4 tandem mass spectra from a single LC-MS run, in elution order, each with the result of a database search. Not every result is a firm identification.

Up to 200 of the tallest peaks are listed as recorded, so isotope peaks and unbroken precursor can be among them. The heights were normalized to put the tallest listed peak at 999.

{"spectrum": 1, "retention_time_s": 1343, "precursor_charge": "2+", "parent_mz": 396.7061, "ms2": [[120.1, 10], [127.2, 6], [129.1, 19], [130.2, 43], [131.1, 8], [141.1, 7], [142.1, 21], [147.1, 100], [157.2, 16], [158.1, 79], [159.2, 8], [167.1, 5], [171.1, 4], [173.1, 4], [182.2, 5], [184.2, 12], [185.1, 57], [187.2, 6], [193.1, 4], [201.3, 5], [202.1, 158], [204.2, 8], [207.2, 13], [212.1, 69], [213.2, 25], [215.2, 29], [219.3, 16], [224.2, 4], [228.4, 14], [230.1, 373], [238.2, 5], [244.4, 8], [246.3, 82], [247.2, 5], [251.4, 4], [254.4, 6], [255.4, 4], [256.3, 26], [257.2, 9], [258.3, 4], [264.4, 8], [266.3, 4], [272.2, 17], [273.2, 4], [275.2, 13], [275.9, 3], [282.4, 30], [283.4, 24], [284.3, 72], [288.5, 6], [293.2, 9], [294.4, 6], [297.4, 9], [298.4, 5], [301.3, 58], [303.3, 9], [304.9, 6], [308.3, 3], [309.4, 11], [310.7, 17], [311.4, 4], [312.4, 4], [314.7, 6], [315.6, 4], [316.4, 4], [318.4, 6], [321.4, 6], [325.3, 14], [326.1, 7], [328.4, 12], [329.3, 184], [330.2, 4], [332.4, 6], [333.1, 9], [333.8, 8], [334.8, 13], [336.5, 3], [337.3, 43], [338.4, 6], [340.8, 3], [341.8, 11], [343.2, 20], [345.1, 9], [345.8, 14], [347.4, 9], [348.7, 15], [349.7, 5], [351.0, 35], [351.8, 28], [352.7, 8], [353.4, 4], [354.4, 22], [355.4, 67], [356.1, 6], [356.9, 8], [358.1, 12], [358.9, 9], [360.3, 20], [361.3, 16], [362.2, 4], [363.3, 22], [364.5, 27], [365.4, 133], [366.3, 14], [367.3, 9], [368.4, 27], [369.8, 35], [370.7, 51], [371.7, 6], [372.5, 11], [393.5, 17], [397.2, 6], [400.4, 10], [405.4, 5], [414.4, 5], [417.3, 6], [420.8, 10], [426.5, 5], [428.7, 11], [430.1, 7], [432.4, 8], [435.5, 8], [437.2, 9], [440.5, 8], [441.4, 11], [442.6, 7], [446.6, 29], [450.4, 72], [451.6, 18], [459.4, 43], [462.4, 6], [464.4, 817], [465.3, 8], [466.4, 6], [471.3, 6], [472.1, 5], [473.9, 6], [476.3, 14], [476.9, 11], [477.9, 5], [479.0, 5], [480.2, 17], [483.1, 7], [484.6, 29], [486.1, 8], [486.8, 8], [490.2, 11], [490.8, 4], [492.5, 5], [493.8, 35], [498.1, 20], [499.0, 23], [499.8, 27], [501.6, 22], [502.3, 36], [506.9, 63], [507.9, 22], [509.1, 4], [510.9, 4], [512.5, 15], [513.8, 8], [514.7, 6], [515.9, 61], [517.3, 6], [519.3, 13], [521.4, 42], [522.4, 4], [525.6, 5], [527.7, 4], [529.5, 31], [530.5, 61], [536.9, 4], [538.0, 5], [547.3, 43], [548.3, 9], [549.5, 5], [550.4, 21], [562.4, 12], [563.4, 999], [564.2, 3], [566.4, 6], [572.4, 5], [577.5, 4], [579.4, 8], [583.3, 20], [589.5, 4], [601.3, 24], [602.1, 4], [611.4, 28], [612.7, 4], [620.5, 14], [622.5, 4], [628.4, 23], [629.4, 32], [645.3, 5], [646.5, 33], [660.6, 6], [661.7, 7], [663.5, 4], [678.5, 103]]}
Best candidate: [Carbamidomethyl]-GDVAFVK, 0.55; GD[Carbamidomethyl]VAFVK, 0.20
Too few site-determining ions to place the modification firmly.
Assignments (best match): y1 = 147.1, y2 = 246.3, y4 = 464.4, y5 = 563.4, y6 = 678.5, b2 = 230.1, b3 = 329.3, b5 = 547.3, b2-H2O = 212.1, b6-H2O = 628.4, a2 = 202.1, a3 = 301.3, y4 isotope = 465.3, b5 isotope = 548.3, y5 isotope = 564.2

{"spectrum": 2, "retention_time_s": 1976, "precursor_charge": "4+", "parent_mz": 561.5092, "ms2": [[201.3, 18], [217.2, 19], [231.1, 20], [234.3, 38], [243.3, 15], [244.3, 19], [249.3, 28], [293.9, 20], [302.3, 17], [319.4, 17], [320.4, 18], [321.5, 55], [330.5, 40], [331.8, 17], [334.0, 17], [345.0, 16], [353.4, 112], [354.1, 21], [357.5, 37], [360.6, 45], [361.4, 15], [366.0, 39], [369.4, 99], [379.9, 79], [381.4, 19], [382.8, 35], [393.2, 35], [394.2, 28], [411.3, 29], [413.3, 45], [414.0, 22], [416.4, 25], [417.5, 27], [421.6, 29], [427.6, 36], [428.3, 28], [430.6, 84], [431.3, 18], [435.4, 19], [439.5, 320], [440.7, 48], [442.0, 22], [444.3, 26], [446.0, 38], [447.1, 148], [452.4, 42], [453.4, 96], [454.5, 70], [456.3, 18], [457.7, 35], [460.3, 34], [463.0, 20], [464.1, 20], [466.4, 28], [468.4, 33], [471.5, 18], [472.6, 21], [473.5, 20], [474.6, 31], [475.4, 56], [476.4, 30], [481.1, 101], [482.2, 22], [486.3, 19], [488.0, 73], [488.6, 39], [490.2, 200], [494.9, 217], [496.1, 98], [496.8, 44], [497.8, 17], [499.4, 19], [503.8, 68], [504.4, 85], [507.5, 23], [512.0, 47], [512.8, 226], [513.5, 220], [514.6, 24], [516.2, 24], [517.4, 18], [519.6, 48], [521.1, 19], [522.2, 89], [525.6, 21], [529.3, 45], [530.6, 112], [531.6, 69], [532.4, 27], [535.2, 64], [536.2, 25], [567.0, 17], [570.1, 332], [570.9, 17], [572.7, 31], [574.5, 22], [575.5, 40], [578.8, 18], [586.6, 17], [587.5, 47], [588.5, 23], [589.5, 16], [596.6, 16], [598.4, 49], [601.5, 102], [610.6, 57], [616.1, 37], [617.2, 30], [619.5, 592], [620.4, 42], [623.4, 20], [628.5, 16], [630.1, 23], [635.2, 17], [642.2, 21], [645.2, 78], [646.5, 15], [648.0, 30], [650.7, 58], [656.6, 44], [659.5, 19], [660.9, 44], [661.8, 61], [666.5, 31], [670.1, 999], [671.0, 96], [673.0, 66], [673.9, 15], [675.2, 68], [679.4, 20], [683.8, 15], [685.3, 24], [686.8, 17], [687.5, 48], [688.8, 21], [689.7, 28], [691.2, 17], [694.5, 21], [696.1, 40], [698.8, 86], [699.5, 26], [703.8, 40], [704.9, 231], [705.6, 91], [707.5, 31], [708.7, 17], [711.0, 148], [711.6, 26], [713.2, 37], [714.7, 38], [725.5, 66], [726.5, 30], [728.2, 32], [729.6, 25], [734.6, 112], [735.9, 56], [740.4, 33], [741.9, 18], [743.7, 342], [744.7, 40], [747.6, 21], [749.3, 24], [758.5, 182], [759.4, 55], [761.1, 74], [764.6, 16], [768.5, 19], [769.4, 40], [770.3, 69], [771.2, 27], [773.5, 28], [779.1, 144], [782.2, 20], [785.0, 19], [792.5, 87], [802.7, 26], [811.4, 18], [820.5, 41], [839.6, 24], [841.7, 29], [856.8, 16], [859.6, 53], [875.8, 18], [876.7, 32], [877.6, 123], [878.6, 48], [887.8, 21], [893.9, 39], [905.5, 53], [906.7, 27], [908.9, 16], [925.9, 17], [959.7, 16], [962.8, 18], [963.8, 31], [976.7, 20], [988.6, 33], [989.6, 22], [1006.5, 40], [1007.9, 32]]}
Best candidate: [Carbamidomethyl]-LYHSEAFTVNFGDTEEAKK, 0.40; LYH[Carbamidomethyl]SEAFTVNFGDTEEAKK, 0.25; LYHSE[Carbamidomethyl]AFTVNFGDTEEAKK, 0.10
Too few site-determining ions to place the modification firmly.
Assignments (best match): y4 = 475.4, y6 = 705.6, y6^2 = 353.4, y8 = 877.6, y8^2 = 439.5, y9^2 = 512.8, y10^2 = 570.1, y11^2 = 619.5, y12^2 = 670.1, y12^3 = 447.1, y13^2 = 743.7, y14^2 = 779.1, b6 = 758.5, b7 = 905.5, y13-H2O^2 = 734.6, b10-H2O^2 = 601.5, b7^2 or b3-H2O = 453.4, b6 isotope = 759.4, y8 isotope = 878.6, b7 isotope = 906.7

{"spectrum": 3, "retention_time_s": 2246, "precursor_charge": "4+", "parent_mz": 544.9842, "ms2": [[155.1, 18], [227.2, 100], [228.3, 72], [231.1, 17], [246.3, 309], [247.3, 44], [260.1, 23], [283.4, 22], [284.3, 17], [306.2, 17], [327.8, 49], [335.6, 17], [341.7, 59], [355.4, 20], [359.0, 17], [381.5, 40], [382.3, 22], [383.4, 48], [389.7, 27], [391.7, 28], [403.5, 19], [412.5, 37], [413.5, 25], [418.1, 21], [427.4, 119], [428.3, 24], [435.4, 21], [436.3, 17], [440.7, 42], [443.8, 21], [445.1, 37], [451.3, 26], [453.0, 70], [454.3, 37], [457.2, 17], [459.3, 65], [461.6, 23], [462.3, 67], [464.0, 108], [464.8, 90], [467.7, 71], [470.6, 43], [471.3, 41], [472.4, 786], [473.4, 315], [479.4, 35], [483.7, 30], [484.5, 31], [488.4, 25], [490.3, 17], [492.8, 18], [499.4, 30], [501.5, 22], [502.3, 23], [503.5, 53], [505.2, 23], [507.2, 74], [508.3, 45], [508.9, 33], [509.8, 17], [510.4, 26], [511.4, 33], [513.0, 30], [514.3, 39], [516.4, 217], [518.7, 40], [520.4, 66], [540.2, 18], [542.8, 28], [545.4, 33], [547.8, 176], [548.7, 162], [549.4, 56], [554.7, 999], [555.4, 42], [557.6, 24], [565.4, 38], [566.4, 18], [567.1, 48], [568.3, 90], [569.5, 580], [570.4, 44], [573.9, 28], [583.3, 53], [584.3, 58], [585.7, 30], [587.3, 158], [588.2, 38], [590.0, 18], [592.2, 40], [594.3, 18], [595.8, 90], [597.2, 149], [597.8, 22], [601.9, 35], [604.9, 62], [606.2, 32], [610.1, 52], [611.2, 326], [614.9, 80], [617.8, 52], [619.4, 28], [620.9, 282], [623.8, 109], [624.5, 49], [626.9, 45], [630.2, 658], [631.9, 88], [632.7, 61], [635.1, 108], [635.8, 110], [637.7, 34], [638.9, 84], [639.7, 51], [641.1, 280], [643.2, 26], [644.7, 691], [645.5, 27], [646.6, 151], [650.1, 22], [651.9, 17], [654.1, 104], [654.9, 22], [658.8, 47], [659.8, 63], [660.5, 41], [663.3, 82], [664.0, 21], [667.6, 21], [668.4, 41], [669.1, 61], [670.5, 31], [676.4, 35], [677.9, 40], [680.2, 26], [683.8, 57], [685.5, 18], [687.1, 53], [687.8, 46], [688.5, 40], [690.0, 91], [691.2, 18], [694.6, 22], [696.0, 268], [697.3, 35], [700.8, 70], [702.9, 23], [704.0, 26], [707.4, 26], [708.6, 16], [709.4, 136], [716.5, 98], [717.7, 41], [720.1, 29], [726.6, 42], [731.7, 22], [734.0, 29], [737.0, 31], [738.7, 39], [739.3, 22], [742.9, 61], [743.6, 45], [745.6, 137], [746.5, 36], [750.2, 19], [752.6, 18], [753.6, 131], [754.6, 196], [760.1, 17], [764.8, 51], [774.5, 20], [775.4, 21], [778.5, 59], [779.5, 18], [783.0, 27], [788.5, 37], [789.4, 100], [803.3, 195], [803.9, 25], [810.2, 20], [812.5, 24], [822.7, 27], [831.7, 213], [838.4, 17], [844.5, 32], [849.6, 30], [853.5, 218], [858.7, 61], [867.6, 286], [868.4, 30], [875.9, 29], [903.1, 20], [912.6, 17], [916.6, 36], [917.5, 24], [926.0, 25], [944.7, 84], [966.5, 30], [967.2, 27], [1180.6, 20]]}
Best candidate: TPEVTC[Carbamidomethyl]VVVDVSHEDPEVK + a calcium ion in place of two protons (+37.947 Da) (site open), 0.90
Assignments: y2 = 246.3, y4 = 472.4, y5 = 587.3, y6 = 716.5, y7 = 853.5, y10^2 = 597.2, y11^2 = 646.6, y12^2 = 696.0, y13^2 = 745.6, b4 = 427.4, b12-H2O^2 = 654.1, b4 isotope = 428.3, y4 isotope = 473.4, y5 isotope = 588.2, y6 isotope = 717.7

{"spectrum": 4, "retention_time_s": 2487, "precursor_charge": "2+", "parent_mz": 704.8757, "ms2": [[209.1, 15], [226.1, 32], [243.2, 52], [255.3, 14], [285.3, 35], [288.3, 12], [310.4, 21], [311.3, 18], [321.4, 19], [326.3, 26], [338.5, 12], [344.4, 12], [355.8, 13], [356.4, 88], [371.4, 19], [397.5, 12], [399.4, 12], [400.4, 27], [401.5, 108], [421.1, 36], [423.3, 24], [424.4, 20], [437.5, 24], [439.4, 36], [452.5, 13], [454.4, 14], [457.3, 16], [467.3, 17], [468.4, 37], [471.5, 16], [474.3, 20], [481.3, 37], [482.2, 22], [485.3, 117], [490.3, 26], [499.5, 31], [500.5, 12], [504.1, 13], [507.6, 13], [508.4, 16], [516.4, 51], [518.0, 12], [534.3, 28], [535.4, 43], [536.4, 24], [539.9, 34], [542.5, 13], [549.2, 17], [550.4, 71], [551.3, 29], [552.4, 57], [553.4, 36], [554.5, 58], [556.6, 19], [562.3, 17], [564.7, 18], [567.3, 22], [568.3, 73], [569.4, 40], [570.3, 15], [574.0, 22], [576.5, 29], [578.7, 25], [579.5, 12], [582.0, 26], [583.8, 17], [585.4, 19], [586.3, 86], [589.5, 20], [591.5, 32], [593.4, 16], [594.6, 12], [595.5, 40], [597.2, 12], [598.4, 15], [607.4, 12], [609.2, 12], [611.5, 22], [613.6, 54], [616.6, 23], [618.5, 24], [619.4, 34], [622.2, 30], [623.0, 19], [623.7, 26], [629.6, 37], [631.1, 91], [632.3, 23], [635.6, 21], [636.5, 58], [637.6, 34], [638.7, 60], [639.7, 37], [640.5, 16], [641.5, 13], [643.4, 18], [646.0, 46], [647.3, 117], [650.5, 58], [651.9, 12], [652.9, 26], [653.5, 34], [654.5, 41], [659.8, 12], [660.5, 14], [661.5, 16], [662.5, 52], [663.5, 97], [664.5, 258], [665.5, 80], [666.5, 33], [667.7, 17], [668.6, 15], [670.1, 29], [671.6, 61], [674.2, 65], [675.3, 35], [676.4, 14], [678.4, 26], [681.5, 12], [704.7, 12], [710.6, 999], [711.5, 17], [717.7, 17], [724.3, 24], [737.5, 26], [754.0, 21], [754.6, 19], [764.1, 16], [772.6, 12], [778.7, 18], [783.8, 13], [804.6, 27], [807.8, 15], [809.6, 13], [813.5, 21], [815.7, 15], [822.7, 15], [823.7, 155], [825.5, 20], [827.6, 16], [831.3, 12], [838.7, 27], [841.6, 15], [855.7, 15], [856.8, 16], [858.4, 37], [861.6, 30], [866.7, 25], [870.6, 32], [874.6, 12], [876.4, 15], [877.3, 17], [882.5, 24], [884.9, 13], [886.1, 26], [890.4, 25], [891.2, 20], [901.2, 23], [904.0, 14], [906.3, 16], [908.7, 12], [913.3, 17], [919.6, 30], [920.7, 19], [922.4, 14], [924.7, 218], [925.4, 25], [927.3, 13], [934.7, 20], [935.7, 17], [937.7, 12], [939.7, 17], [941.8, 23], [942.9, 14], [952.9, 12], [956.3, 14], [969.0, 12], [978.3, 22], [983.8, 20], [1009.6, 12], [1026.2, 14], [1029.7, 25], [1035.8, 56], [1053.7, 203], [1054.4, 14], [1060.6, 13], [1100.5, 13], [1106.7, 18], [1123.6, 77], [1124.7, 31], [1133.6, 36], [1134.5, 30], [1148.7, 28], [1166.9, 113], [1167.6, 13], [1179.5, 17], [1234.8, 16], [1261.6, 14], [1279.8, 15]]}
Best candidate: NQLETLPPDLLR, 0.99
Chemical formula: C62H105N17O20
Peptide ends: one end was not made by the enzyme
Assignments: y3 = 401.5, y4 = 516.4, y5 = 613.6, y6 = 710.6, y7 = 823.7, y8 = 924.7, y9 = 1053.7, y10 = 1166.9, b2 = 243.2, b3 = 356.4, b4 = 485.3, b5 = 586.3, y4-NH3 = 499.5, y9-H2O = 1035.8, b4-NH3 = 468.4, y4-NH3 isotope = 500.5, y6 isotope = 711.5

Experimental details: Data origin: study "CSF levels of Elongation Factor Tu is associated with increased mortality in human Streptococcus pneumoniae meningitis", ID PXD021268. The sample was taken from Homo sapiens. Sample details: material: cerebrospinal fluid; clinical group: pneumococcal meningitis; time: hospital admission, before antibiotics. The digestion used trypsin. Peptides were fragmented with CID and the spectra were recorded on LTQ Orbitrap. Expect fragment mass errors of up to 0.5 m/z.